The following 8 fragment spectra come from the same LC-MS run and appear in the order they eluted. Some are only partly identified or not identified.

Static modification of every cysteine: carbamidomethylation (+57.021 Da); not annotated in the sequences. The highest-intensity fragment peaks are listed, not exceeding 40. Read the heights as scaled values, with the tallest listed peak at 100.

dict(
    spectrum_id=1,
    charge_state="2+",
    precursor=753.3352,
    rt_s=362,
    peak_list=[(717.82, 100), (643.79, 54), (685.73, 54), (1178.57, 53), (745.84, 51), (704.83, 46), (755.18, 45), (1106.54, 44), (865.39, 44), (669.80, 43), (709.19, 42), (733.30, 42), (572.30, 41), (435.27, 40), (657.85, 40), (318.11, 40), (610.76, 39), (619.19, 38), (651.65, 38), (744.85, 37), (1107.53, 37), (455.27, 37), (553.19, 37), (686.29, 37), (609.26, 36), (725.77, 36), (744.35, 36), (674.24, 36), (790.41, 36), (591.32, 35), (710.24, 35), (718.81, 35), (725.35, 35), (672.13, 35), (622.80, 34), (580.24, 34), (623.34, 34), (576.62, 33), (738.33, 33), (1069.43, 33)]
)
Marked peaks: {"y10": 1106.54, "y13 2+": 717.82, "p-H2O 2+": 744.35, "p-NH3 2+": 744.85}
Best match: APCANKDEADLSSK (prob. 0.50)

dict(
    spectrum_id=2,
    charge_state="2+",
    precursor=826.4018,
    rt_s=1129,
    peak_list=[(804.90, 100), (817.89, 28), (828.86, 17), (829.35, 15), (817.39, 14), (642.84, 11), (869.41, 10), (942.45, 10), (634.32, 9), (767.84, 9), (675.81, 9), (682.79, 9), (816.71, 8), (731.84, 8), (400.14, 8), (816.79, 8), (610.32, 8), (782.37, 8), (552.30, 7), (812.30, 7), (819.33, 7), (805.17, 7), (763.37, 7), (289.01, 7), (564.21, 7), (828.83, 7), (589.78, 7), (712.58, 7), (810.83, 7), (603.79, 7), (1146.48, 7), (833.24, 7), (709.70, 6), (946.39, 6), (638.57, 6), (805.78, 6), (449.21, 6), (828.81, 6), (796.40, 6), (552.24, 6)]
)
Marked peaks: {"y5": 634.32, "y6": 763.37, "b9 2+": 589.78, "y10-H2O 2+": 603.79, "b5-NH3": 610.32, "p-H2O 2+": 817.39, "p-NH3 2+": 817.89}
Best match: K(+43.01)QQAKFDECVLDK (prob. 0.30); else KQQAK(+43.01)FDECVLDK (prob. 0.10)

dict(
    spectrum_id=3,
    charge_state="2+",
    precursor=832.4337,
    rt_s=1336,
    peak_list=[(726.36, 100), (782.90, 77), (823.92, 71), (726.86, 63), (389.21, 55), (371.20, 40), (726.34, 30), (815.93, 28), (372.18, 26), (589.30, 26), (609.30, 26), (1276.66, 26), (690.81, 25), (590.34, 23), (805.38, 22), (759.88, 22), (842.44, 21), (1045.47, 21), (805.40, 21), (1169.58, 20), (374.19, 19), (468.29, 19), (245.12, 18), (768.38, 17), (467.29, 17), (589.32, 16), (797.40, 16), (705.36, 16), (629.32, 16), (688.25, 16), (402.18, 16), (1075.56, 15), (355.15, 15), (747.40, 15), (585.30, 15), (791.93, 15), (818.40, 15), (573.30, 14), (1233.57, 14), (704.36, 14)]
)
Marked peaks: {"y3": 389.21, "y5": 589.32, "y6": 704.36, "y7": 805.40, "y10": 1169.58, "y10 2+": 585.30, "y13 2+": 726.36, "y14 2+": 782.90, "b10": 1075.56, "y3-H2O": 371.20, "y3-NH3": 372.18, "b8-NH3": 842.44, "p-NH3 2+": 823.92}
Best match: VIVS(-18.01)NHNLTDTVQNK (prob. 0.85)
Formula: C71H118N22O24; Monoisotopic mass: 1662.8689 Da; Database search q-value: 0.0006; Residues the ladder does not order: V3-N5, H6-L8, T11-V12, Q13-K15

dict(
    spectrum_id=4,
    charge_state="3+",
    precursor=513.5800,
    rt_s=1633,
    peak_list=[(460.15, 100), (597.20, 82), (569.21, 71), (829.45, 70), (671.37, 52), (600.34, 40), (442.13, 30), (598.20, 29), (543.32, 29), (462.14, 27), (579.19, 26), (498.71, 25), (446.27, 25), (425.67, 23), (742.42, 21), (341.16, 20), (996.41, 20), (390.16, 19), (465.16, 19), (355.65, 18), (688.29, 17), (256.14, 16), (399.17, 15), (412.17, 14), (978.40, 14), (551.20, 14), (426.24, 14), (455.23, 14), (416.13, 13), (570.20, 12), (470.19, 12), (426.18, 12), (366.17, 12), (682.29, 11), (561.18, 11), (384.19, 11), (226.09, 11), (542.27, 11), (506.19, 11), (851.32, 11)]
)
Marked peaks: {"y3": 446.27, "y4": 543.32, "y5": 600.34, "y6": 671.37, "y7": 742.42, "y8": 829.45, "b4": 460.15, "b5": 597.20, "b6 2+": 355.65, "b7 2+": 399.17, "b9 2+": 470.19, "b10": 996.41, "b10 2+": 498.71, "b4-H2O": 442.13, "b5-H2O": 579.19, "b7-H2O 2+": 390.16, "b8-H2O 2+": 425.67, "b10-H2O": 978.40, "a5": 569.21, "int(GPW)": 341.16, "int(DHI)": 366.17}
Best match: CT(-18.01)TDHISAAGPWLK (prob. 0.35); else CTT(-18.01)DHISAAGPWLK (prob. 0.35); else CTTD(-18.01)HISAAGPWLK (prob. 0.20)

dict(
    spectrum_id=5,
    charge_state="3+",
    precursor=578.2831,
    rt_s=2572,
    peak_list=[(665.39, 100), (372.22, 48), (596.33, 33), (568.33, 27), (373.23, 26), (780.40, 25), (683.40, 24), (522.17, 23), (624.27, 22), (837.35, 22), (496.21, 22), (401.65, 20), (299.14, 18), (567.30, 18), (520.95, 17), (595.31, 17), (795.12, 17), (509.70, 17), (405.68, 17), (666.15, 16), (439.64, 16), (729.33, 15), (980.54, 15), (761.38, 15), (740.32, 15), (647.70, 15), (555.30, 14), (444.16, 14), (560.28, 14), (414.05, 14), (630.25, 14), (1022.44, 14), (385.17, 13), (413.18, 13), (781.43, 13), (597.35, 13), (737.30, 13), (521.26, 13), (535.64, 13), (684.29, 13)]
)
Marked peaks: {"y3": 372.22, "y5": 568.33, "y6": 665.39, "y7": 780.40, "y9": 980.54, "y10 2+": 555.30, "y13 2+": 761.38, "b5": 624.27, "b7-NH3": 837.35, "int(EPW)": 413.18, "int(PEPWET)": 740.32}
Best match: NPEPWETVDPT(-18.01)IPQK (prob. 0.25); else NPEPWET(-18.01)VDPTIPQK (prob. 0.05); else NPEPWETVD(-18.01)PTIPQK (prob. 0.05)

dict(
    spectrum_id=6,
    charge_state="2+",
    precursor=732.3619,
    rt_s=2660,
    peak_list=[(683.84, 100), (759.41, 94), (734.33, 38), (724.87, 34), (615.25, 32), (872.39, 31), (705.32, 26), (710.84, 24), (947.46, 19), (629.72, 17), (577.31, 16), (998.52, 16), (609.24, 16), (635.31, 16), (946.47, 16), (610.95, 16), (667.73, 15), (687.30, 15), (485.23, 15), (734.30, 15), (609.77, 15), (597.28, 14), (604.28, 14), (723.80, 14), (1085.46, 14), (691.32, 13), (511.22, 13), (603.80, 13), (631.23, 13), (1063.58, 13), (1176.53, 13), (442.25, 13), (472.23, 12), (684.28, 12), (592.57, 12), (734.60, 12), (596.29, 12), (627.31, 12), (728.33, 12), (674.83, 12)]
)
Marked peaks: {"y6": 759.41, "y10 2+": 635.31, "y11 2+": 683.84, "b6": 705.32, "b10": 1176.53, "y11-H2O 2+": 674.83, "b6-H2O": 687.30, "int(PSYY)": 511.22}
Best match: PPPSYYPYPNLR (prob. 0.65)

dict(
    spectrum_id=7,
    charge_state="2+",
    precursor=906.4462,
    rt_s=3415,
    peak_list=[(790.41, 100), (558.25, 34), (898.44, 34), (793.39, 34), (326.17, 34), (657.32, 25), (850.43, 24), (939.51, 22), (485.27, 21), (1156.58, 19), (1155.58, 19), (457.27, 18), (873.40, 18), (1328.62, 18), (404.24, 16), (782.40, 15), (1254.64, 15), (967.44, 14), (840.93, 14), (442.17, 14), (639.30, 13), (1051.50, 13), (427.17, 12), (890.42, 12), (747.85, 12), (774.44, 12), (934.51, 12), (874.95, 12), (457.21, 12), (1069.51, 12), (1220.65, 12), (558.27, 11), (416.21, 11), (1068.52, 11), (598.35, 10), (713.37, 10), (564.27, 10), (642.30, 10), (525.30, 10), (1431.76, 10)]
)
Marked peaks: {"y8": 939.51, "y10": 1155.58, "y11": 1254.64, "y14 2+": 790.41, "y15 2+": 840.93, "b5": 558.27, "b6": 657.32, "b8": 873.40, "b6-H2O": 639.30, "int(PEV)": 326.17, "int(QVTS)": 416.21, "y10 13C": 1156.58}
Best match: MTPEVVSEQVTSYLTK (prob. 0.80)

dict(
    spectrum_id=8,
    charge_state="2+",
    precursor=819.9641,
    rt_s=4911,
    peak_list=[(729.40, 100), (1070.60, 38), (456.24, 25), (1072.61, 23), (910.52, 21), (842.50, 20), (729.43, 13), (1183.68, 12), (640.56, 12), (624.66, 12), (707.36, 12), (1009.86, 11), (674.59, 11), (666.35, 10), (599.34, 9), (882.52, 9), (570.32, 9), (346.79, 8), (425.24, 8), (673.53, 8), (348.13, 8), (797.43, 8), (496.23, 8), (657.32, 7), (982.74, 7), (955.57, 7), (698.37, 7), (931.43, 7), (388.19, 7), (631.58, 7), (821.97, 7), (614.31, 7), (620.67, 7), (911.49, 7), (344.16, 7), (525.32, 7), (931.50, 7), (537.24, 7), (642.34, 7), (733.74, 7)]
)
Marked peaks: {"y7": 729.40, "y8": 842.50, "y9": 955.57, "y10": 1070.60, "y11": 1183.68, "b5": 456.24, "b8": 797.43, "b9": 910.52, "b7-H2O": 666.35, "a9": 882.52}
Best match: AVGDLLDLIPSLSPTK (prob. 0.90)
Formula: C74H127N17O24; Monoisotopic mass: 1637.9240 Da; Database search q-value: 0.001; Residues the ladder does not order: A1-L5, P10-K16

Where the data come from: Sample conditions: organism: Macaca fascicularis; material: sperm. The digesting enzyme was trypsin. Data acquired on timsTOF Pro.